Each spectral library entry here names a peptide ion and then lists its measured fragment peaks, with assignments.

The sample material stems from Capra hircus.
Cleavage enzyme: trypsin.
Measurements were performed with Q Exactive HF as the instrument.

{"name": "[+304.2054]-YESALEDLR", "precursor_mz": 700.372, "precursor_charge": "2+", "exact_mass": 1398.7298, "ions": {"102.0551": [2, "Imm-E"], "110.0713": 1, "112.0867": [3, "Imm-R-NH3"], "136.0759": [5, "Imm-Y"], "139.0867": 2, "141.0927": 4, "141.1026": 5, "143.1070": 2, "145.1005": 5, "147.0443": 4, "147.1090": 9, "149.1163": 2, "156.1133": 5, "158.0927": [8, "y1-NH3+"], "159.1037": 3, "163.1110": 3, "165.1181": 2, "169.0971": 6, "175.1190": [32, "y1+"], "187.1080": 2, "201.1241": [3, "internal DL-CO"], "201.1828": 13, "203.1838": 10, "205.1903": 4, "219.1930": 6, "221.1937": 4, "223.2017": 1, "226.1185": 2, "229.1192": [2, "internal DL"], "243.1338": [2, "internal LE"], "245.0777": [2, "internal ED"], "253.1658": 1, "270.1082": 2, "271.1768": [8, "y2-NH3+"], "288.2032": [100, "y2+"], "293.1144": 2, "297.1564": 2, "304.2256": 3, "305.2088": 4, "355.1985": 2, "358.1612": [4, "internal LED"], "380.1468": 1, "383.1940": 1, "386.2036": [3, "y3-NH3+"], "397.7665": 2, "403.2302": [6, "y3+"], "433.1711": 2, "433.3013": 1, "438.1725": 1, "440.2769": [6, "a1+"], "447.3027": 2, "451.1912": 1, "464.1584": 1, "466.1658": 2, "468.2729": [11, "b1+"], "504.3227": 10, "511.2518": 2, "516.2343": 2, "532.2755": [3, "y4+"], "535.1962": 1, "537.2004": 1, "546.8690": 4, "560.8652": 9, "569.3159": [2, "a2+"], "597.3155": [8, "b2+"], "637.9001": 6, "645.3604": [4, "y5+"], "656.3515": [1, "a3+"], "659.4257": 3, "666.3372": [4, "b3-H2O+"], "673.4191": 5, "684.3472": [6, "b3+"], "708.9399": 4, "716.3983": [4, "y6+"], "727.3909": [3, "a4+"], "737.3716": [2, "b4-H2O+"], "755.3848": [9, "b4+"], "785.4200": [2, "y7-H2O+"], "803.4235": [12, "y7+"], "815.9841": 2, "816.5015": 3, "868.4737": [4, "b5+"], "914.4554": [3, "y8-H2O+"], "932.4679": [11, "y8+"], "997.5027": [2, "b6+"], "1007.6404": 2, "1077.5261": 2, "1078.5040": 1, "1095.5314": 35, "1112.5332": [6, "b7+"], "1120.7261": 2, "1179.5564": 2, "1181.5496": 4, "1235.6191": 3, "1239.6312": 3, "1241.6284": 2, "1251.6168": 2, "1253.6263": 6, "1257.6423": 4, "1259.6539": 3}}
Probability: 99%

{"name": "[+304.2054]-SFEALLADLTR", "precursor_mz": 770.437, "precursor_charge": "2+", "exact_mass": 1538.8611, "ions": {"112.0871": [6, "Imm-R-NH3"], "139.0867": 4, "141.0915": 7, "143.1081": 2, "144.0765": 3, "145.1009": 6, "147.1094": 8, "149.1171": 4, "157.0964": 3, "158.0926": [10, "y1-NH3+"], "159.1042": 4, "163.1116": 4, "165.1185": 3, "175.1193": [46, "y1+"], "185.1290": [4, "internal AL"], "201.0873": [3, "internal EA"], "201.1826": 20, "203.1839": 19, "205.1909": 8, "207.1140": 3, "215.1395": [3, "internal LT"], "219.1927": 9, "221.1945": 6, "223.2012": 3, "227.1762": [3, "internal LL"], "227.4109": 3, "235.1080": 5, "259.1402": [12, "y2-NH3+"], "276.1673": [8, "y2+"], "277.1168": [3, "internal FE"], "291.1259": 4, "293.1324": 4, "298.2120": [4, "internal ALL"], "300.1556": [10, "internal LAD"], "304.2245": 2, "305.2103": [4, "whole tag"], "310.1875": 2, "314.1718": [4, "internal EAL"], "321.1265": 3, "345.2245": 3, "348.1549": [6, "internal FEA"], "362.2300": 4, "364.1519": 8, "364.2428": 4, "370.1998": 2, "371.2418": [3, "y3-H2O+"], "372.2249": [5, "y3-NH3+"], "374.2307": 17, "389.2513": [72, "y3+"], "392.2410": [20, "b1+"], "401.2055": [2, "internal ADLT"], "413.2421": [4, "internal LLAD"], "417.1781": 4, "435.1877": 14, "448.1652": 3, "450.1706": 3, "461.2379": [2, "internal FEAL"], "484.2782": 3, "487.2531": [6, "y4-NH3+"], "504.2791": [9, "y4+"], "511.3159": [7, "a2+"], "519.1990": 3, "520.2798": 2, "521.2053": 4, "521.3004": [3, "b2-H2O+"], "530.2624": 4, "539.3099": [6, "b2+"], "548.2717": 7, "575.3154": [10, "y5+"], "640.3572": [5, "a3+"], "661.3574": 3, "668.3517": [24, "b3+"], "688.3996": [14, "y6+"], "711.3912": 4, "739.3893": [32, "b4+"], "761.4310": [4, "precursor-H2O++"], "801.4833": [12, "y7+"], "824.4774": [5, "a5+"], "852.4736": [23, "b5+"], "872.5210": [32, "y8+"], "965.5578": [7, "b6+"], "983.5520": [5, "y9-H2O+"], "1001.5630": [16, "y9+"], "1011.5426": 2, "1148.6329": [24, "y10+"], "1151.6201": [10, "b8+"], "1191.6451": 3, "1205.6500": 3, "1217.6508": 7, "1235.6656": 100, "1319.6759": 5, "1321.6842": 7, "1373.7390": 3, "1375.7576": 5, "1379.7612": 5, "1381.7700": 4, "1391.7535": 7, "1393.7612": 13, "1397.7733": 11, "1399.7667": 7}}
Probability: 99%

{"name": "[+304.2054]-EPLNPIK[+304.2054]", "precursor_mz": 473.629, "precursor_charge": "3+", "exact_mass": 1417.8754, "ions": {"102.0550": [2, "Imm-E"], "110.0711": 3, "129.1019": 2, "130.0862": 1, "139.0866": 5, "141.0907": 4, "141.1028": 3, "143.1040": 3, "143.1074": 3, "145.1003": 6, "147.1092": 9, "149.1166": 4, "153.1076": 13, "157.0969": 1, "159.1034": 3, "163.1104": 2, "167.0814": 1, "183.1491": [28, "internal PL-CO"], "195.0771": 1, "196.0605": 2, "201.1058": 1, "201.1817": 13, "203.1835": 9, "205.1905": 5, "208.6230": 1, "211.1444": [6, "internal PL"], "213.1139": 2, "215.1211": 2, "217.6290": 2, "219.1921": 13, "221.1939": 7, "223.2010": 5, "227.1028": 1, "233.1317": 2, "263.1387": 2, "266.1542": 4, "269.1667": 1, "280.1655": 3, "291.1345": 5, "297.1609": 1, "304.2234": 2, "305.2072": [8, "whole tag"], "308.1604": 2, "325.1872": [10, "internal PLN"], "331.2289": [7, "y3++"], "371.2231": 4, "388.2797": 1, "406.2559": [5, "a1+"], "416.2404": 2, "433.2471": 4, "434.2507": [100, "b1+"], "440.2796": 1, "450.3114": 3, "451.3135": [45, "y1+"], "531.3032": [11, "b2+"], "564.3983": [12, "y2+"], "574.3816": 2, "598.3847": 1, "616.3943": [5, "a3+"], "644.3865": [11, "b3+"], "661.4502": [15, "y3+"], "713.4029": 1, "730.4341": [1, "a4+"], "741.4072": [1, "b4-NH3+"], "758.4313": [12, "b4+"], "775.4860": [1, "y4+"]}}
Probability: 99%

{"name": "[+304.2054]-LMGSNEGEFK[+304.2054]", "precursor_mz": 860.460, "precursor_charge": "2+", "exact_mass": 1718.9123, "ions": {"102.0555": [5, "Imm-E"], "103.0884": 3, "104.0533": [5, "Imm-M"], "129.1022": 4, "130.0863": 4, "139.0869": 15, "141.0910": 18, "141.1035": 9, "143.1100": 15, "145.1006": 26, "147.1088": 37, "149.1166": 15, "157.0974": 7, "159.1039": 10, "163.1113": 8, "165.1179": 6, "184.0976": 3, "186.1515": 3, "187.1250": 2, "188.1110": 7, "188.1491": 2, "190.1527": 5, "201.1829": 67, "203.1839": 40, "205.1907": 24, "215.1218": 2, "219.1933": 24, "221.1944": 19, "223.2009": 10, "227.4117": 2, "227.4356": 3, "229.1175": 2, "231.1261": 3, "233.1328": 6, "244.0949": 3, "251.1432": 4, "277.1572": 2, "294.1811": 4, "304.2265": 16, "305.2090": [26, "whole tag"], "331.1521": 2, "370.1386": 2, "378.1952": 3, "380.2013": 4, "390.2982": [18, "a1+"], "396.2045": 2, "417.2965": 4, "418.2932": [100, "b1+"], "434.2508": 3, "447.2113": 2, "451.3134": [23, "y1+"], "475.2035": 3, "480.2437": 3, "519.1895": 2, "521.3337": [8, "a2+"], "529.1838": 3, "546.2392": 2, "548.2515": 3, "548.3533": 3, "549.3332": [29, "b2+"], "550.3482": 2, "563.2953": 4, "566.2726": 3, "591.2853": 2, "598.3834": [18, "y2+"], "606.3558": [14, "b3+"], "665.3877": 5, "675.3782": [5, "b4-H2O+"], "693.3880": [7, "b4+"], "710.4133": [2, "y3-NH3+"], "727.4262": [4, "y3+"], "779.4331": [3, "a5+"], "784.4499": [11, "y4+"], "789.4466": 2, "807.4286": [16, "b5+"], "867.3920": 3, "895.4872": [2, "y5-H2O+"], "908.4774": [6, "a6+"], "913.4940": [3, "y5+"], "936.4772": [9, "b6+"], "975.4559": 2, "993.4935": [10, "b7+"], "998.4232": 6, "1027.5245": [3, "y6+"], "1094.5377": [7, "a8+"], "1122.5370": [17, "b8+"], "1123.5259": 3, "1171.5900": [11, "y8+"], "1241.6146": [2, "a9+"], "1269.6195": [6, "b9+"], "1287.6185": 3, "1302.6395": [10, "y9+"], "1397.7158": 3, "1415.7122": 22, "1416.6964": 3, "1499.7467": 2, "1501.7446": 3, "1555.8145": 3, "1559.8129": 3, "1573.8037": 3}}
Probability: 99%

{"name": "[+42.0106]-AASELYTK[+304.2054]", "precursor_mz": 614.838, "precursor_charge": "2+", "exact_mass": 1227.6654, "ions": {"101.0699": 2, "102.0550": [9, "Imm-E"], "110.0716": 5, "112.2362": 1, "129.1020": 2, "130.0501": 2, "131.0813": [3, "internal AS-CO"], "136.0762": [14, "Imm-Y"], "137.7892": 2, "139.0867": 3, "141.0661": [21, "internal AS-H2O"], "141.0922": 4, "143.1097": 1, "144.9761": 2, "145.1003": 6, "147.1090": 10, "149.1168": 6, "157.0977": [5, "a2+"], "159.0770": [5, "internal AS"], "159.1034": 2, "163.1116": 3, "171.0769": 4, "171.9677": 2, "185.0923": [48, "b2+"], "187.1263": 2, "188.1105": 2, "189.0883": 7, "199.0717": [37, "internal SE-H2O"], "199.0948": 3, "201.1827": 20, "203.1836": 17, "205.1903": 13, "208.8567": 2, "213.1141": 2, "215.1410": 4, "217.0822": [20, "internal SE"], "219.1935": 15, "221.1947": 13, "223.2015": 10, "226.1192": 3, "227.4080": 3, "227.4375": 3, "233.1328": 2, "236.1052": 2, "242.1144": 4, "243.1350": 3, "244.1300": [8, "a3+"], "249.1601": 3, "254.1139": [100, "b3-H2O+"], "270.1090": [17, "internal ASE-H2O"], "272.1245": [23, "b3+"], "288.1194": [4, "internal ASE"], "303.3101": 1, "305.2085": [5, "whole tag"], "312.1566": 3, "314.1599": 2, "316.1688": 2, "330.1682": 6, "332.1749": 2, "334.1817": 2, "349.2133": 3, "355.1581": 2, "365.1501": 2, "383.1561": [46, "b4-H2O+"], "401.1658": [16, "b4+"], "451.3144": [31, "y1+"], "477.2273": 3, "479.2379": 2, "514.2477": [2, "b5+"], "534.3541": [3, "y2-H2O+"], "551.3594": 1, "552.2526": 2, "552.3611": [41, "y2+"], "562.3494": 2, "626.5527": 2, "697.4284": [3, "y3-H2O+"], "715.4250": [26, "y3+"], "810.5016": [2, "y4-H2O+"], "828.4988": [8, "y4+"], "969.4487": 3, "1233.2974": 2}}
Probability: 99%

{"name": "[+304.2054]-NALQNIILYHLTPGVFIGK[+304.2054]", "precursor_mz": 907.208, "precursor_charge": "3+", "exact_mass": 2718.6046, "ions": {"101.0708": [3, "Imm-Q"], "110.0714": [100, "Imm-H"], "136.0759": [21, "Imm-Y"], "141.0926": 2, "141.1051": 3, "143.1016": 5, "145.0989": 8, "147.1084": 7, "155.0816": [7, "internal PG"], "163.1110": 5, "165.1177": 2, "166.0614": 2, "200.1397": [3, "internal NI-CO"], "201.1823": 25, "203.1838": 5, "219.1925": 16, "221.1945": 4, "223.1557": [8, "internal HL-CO"], "226.1552": 2, "227.1786": 2, "227.4170": 2, "228.1353": [2, "internal NI"], "242.1512": [2, "internal LQ"], "243.1089": [5, "internal QN"], "251.1506": [12, "internal HL"], "254.1504": [10, "internal PGV"], "256.1305": [2, "internal TPG"], "273.1348": [6, "internal YH-CO"], "284.1033": 2, "290.1590": 8, "301.1302": [10, "internal YH"], "302.1898": 4, "305.2112": [6, "whole tag"], "316.1773": 3, "327.2018": 2, "341.2200": [2, "internal NII"], "352.1983": [4, "internal HLT"], "356.1945": [3, "internal LQN"], "366.2214": 5, "373.2251": 5, "401.2195": [8, "internal PGVF"], "414.2140": [10, "internal LYH"], "414.7296": 2, "419.2538": [21, "b1+"], "420.2499": 6, "421.2365": 2, "423.2420": 18, "451.3174": [10, "y1+"], "452.3266": 2, "457.2765": 3, "462.2971": [5, "a2+"], "465.7856": 4, "469.2763": [2, "internal LQNI"], "479.7840": 28, "486.3088": 3, "490.2907": [21, "b2+"], "508.3382": [23, "y2+"], "514.3085": 3, "527.3010": 2, "536.3264": 6, "575.3843": [3, "a3+"], "603.3756": [20, "b3+"], "620.4040": 2, "621.4222": [8, "y3+"], "654.3647": 2, "717.4310": 2, "729.4348": 2, "731.4337": [16, "b4+"], "742.9259": [2, "b10++"], "743.4329": 5, "768.4899": [9, "y4+"], "799.9723": 2, "800.4609": 2, "803.4517": 2, "817.4763": [2, "a5+"], "818.4781": [2, "a5+ iso1"], "828.4581": 4, "841.4960": 2, "845.4769": [48, "b5+"], "867.5563": [2, "y5+"], "924.5884": [3, "y6+"], "930.5663": [6, "a6+"], "941.5462": 3, "958.5610": [39, "b6+"], "1021.6332": [19, "y7+"], "1054.6193": [3, "b7-NH3+"], "1071.6460": [23, "b7+"], "1122.6793": [5, "y8+"], "1123.6863": [6, "y8+ iso1"], "1167.7169": 2, "1168.6969": 2, "1184.7321": [17, "b8+"], "1185.7310": [18, "b8+ iso1"], "1235.7593": [2, "y9+"], "1236.7671": [3, "y9+ iso1"], "1319.7983": [2, "a9+"], "1320.8049": [2, "a9+ iso1"], "1347.7926": [8, "b9+"], "1348.7935": [9, "b9+ iso1"], "1373.8235": 2}}
Probability: 99%